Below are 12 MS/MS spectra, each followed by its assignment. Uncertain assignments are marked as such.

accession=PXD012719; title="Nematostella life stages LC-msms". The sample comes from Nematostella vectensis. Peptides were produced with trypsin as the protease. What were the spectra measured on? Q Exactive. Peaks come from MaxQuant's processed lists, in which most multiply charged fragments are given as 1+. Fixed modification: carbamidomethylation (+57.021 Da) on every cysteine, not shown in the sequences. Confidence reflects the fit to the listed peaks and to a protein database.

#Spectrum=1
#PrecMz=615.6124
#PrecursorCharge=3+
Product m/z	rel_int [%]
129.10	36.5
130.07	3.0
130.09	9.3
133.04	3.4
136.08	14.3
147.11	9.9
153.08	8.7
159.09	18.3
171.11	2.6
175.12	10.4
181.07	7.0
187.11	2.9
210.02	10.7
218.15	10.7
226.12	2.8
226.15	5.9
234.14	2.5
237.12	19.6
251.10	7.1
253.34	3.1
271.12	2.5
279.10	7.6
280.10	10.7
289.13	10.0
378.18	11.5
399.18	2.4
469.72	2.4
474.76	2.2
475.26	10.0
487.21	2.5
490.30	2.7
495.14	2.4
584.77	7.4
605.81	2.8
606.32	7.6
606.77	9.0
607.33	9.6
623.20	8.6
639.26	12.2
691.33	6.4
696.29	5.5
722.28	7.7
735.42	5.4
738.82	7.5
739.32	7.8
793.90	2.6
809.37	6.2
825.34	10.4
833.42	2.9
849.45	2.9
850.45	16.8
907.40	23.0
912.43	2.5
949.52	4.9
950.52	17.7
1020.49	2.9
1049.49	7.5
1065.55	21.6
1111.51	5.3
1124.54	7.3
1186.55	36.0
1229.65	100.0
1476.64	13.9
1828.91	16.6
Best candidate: SNHYHWLSETGQEEK, 0.90
Assigned peaks: [(129.10, "y1-H2O"), (907.40, "y8"), (159.09, "imm. W"), (136.08, "imm. Y"), (639.26, "b5"), (825.34, "b6"), (147.11, "y1"), (130.09, "y1-NH3"), (691.33, "y6"), (1020.49, "y9"), (469.72, "b7++")]

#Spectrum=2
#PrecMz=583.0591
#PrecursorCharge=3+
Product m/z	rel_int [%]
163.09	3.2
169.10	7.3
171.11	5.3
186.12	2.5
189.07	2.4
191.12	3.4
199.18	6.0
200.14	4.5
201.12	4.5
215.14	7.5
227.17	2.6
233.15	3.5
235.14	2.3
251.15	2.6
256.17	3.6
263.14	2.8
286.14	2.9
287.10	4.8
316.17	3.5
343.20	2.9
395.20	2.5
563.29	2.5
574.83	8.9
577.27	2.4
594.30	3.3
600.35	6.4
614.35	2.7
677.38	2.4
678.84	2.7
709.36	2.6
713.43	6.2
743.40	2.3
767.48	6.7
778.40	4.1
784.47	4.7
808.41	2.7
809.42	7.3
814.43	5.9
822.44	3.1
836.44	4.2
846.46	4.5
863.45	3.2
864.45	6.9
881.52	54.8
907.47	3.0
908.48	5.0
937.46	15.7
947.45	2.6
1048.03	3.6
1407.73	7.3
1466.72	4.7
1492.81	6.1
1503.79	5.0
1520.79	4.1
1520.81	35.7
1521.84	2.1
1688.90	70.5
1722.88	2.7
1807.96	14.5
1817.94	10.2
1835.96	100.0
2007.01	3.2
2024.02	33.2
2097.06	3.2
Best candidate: none found

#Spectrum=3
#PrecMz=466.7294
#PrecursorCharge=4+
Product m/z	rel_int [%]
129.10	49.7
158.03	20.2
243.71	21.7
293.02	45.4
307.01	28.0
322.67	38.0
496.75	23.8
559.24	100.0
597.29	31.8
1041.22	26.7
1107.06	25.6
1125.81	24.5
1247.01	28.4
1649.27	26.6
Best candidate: KCPPGGFYQNAVGHFGK, 0.60
Assigned peaks: [(129.10, "y1-H2O"), (322.67, "y6++"), (597.29, "b6")]

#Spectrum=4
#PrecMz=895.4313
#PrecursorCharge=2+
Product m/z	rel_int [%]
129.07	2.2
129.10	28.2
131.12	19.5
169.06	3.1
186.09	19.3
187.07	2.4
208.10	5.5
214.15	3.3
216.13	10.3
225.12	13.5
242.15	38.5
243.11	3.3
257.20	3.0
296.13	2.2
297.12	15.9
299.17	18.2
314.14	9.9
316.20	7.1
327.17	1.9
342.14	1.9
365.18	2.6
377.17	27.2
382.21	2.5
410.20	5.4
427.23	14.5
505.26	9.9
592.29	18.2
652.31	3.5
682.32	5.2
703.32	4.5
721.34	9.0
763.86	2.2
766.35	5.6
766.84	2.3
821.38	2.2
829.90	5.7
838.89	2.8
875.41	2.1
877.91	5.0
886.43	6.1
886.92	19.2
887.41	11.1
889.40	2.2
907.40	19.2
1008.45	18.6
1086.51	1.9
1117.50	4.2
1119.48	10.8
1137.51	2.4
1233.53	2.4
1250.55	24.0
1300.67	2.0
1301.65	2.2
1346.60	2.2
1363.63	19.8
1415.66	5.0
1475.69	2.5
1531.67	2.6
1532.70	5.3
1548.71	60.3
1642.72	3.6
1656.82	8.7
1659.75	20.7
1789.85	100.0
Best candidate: not identified

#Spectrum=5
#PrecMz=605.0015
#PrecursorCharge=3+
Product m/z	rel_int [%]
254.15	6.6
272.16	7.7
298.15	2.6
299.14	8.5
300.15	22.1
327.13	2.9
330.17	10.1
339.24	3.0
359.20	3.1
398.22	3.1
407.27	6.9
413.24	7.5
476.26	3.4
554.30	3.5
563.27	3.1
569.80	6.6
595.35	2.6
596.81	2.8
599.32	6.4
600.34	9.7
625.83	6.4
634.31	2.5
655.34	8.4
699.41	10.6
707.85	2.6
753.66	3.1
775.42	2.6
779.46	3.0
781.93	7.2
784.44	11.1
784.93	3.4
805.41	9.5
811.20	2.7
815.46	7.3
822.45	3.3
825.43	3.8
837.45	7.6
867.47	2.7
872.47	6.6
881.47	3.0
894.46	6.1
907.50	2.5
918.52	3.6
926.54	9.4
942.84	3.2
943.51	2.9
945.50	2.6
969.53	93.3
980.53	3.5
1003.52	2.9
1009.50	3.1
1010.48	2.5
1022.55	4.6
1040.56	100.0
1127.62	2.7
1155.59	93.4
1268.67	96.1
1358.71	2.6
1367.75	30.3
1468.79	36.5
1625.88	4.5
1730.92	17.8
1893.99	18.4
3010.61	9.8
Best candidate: unassigned

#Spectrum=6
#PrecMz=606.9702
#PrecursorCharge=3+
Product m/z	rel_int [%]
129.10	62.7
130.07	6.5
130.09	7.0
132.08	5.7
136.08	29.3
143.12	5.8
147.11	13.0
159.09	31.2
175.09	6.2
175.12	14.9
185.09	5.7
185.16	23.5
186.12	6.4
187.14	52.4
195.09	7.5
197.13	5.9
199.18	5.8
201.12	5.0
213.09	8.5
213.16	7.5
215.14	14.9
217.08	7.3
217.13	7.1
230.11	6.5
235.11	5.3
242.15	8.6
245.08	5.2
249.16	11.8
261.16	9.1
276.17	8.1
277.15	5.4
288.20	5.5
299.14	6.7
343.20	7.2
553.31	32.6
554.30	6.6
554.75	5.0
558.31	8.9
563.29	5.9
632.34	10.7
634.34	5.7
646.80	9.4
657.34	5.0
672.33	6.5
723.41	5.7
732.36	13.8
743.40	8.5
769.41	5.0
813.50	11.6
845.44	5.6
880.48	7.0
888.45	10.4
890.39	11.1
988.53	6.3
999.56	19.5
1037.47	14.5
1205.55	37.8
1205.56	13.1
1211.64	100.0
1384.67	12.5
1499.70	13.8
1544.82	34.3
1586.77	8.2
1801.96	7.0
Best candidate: LLSSRGYASDSERYSK, 0.30
Assigned peaks: [(129.10, "y1-H2O"), (1205.55, "y10"), (553.31, "y4"), (136.08, "imm. Y"), (147.11, "y1"), (130.09, "y1-NH3"), (199.18, "a2"), (277.15, "y4++")]

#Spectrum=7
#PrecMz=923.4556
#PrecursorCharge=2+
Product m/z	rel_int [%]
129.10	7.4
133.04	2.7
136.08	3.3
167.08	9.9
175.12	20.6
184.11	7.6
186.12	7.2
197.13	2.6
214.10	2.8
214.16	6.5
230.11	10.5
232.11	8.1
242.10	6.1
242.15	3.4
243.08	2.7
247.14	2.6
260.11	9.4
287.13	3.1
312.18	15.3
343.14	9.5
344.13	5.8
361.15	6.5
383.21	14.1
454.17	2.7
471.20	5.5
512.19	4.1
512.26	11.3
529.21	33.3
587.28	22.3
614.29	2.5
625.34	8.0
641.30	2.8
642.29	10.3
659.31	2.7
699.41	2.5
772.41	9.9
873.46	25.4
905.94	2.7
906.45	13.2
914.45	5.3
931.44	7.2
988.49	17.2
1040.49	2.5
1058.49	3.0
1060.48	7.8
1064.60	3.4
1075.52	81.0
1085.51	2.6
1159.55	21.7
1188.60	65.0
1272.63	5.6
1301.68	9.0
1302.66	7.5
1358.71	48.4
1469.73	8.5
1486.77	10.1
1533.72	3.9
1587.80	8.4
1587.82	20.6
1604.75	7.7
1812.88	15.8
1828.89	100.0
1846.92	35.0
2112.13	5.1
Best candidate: QIACTIVESLCQGPNR, 0.60
Assigned peaks: [(1159.55, "y10"), (175.12, "y1"), (1060.48, "y9"), (1604.75, "y14"), (931.44, "y8"), (214.16, "a2"), (1272.63, "y11"), (1533.72, "y13"), (242.15, "b2"), (133.04, "imm. C(cam)")]

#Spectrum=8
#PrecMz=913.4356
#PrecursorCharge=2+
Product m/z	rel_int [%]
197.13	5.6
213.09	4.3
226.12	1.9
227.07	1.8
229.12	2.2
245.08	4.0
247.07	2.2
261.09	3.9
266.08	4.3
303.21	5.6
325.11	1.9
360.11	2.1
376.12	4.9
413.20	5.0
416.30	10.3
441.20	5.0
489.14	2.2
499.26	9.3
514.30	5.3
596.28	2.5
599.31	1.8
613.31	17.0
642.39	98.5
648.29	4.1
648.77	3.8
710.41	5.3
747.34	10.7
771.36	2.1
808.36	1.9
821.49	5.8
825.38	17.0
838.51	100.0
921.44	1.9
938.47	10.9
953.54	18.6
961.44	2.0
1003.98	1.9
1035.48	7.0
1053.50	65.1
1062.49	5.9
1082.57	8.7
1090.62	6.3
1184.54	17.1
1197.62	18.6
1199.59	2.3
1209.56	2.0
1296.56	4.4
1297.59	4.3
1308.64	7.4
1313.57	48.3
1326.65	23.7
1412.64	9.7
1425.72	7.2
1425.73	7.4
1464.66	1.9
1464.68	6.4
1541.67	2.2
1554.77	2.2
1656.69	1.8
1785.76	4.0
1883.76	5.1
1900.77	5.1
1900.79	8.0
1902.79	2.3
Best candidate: no peptide assigned

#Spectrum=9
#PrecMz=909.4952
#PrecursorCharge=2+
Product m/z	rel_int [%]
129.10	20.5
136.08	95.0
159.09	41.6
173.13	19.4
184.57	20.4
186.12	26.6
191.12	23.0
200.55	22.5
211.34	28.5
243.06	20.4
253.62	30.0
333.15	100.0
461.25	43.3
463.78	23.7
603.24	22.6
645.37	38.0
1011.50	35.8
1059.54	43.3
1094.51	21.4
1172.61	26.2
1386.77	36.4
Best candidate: no peptide assigned

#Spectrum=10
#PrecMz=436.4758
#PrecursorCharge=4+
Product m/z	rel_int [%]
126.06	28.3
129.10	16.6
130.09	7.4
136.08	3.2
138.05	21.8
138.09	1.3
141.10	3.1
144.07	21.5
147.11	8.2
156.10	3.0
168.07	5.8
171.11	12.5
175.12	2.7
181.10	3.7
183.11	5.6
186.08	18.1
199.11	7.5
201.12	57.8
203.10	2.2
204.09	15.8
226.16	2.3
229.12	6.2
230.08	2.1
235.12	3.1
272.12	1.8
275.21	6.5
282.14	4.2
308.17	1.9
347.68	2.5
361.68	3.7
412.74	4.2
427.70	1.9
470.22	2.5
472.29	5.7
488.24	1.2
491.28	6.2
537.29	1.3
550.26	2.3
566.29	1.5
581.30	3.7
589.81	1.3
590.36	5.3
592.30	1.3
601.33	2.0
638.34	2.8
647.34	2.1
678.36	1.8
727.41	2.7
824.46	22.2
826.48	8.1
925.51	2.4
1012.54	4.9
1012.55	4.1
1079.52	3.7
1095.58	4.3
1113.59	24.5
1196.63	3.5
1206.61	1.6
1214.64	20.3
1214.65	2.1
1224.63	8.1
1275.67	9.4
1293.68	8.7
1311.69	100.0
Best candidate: not identified

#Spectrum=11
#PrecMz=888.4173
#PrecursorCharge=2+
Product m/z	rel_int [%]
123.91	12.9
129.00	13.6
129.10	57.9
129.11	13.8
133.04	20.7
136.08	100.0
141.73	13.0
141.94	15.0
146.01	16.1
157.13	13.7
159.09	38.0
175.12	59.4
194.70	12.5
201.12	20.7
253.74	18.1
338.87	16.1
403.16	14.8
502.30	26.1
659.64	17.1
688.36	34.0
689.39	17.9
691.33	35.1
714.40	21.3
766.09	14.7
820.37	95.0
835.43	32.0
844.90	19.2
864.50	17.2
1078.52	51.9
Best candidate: no reliable match

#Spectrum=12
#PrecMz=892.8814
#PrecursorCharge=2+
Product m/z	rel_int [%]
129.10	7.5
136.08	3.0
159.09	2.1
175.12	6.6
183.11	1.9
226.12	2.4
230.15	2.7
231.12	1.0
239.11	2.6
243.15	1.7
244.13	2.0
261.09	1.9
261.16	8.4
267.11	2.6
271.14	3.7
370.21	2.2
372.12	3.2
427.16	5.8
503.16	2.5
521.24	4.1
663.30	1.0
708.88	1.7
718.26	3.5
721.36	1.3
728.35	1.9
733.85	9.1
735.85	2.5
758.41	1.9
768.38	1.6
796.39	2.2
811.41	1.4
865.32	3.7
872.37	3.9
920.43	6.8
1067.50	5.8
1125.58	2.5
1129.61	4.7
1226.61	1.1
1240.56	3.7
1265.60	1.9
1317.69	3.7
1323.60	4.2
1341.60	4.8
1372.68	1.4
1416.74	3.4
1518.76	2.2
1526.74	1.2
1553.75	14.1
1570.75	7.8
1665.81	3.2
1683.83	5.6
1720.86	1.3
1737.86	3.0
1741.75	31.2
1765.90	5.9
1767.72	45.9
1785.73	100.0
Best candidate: no reliable match